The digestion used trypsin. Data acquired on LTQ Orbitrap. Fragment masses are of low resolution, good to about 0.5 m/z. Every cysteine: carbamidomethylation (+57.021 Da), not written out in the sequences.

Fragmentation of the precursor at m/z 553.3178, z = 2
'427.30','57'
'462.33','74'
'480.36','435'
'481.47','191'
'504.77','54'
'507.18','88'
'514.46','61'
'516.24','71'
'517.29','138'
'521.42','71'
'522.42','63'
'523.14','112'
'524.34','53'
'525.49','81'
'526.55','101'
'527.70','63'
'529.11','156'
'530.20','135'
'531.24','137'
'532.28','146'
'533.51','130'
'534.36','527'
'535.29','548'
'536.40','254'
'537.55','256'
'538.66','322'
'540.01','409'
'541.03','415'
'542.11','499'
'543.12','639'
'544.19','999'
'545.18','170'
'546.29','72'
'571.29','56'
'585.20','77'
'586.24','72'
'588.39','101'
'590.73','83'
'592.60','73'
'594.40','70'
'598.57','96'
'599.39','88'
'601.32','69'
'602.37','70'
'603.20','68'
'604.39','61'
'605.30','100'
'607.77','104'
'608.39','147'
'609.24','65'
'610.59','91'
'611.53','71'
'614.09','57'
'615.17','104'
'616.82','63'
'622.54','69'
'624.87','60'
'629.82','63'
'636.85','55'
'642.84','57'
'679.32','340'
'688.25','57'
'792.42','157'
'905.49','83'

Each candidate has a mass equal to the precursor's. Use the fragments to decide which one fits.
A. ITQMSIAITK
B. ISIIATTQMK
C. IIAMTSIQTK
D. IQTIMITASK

The answer is B. A count of matched b and y ions gives 1 for A, 7 for B, 1 for C and 0 for D.

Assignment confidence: 98%
Peak labels:
507.18: y4+
608.39: y5+
679.32: y6+
792.42: y7+
905.49: y8+
427.30: b4+
480.36: b5-H2O+
544.19: precursor-H2O++
481.47: b5-H2O+ 13C
609.24: y5+ 13C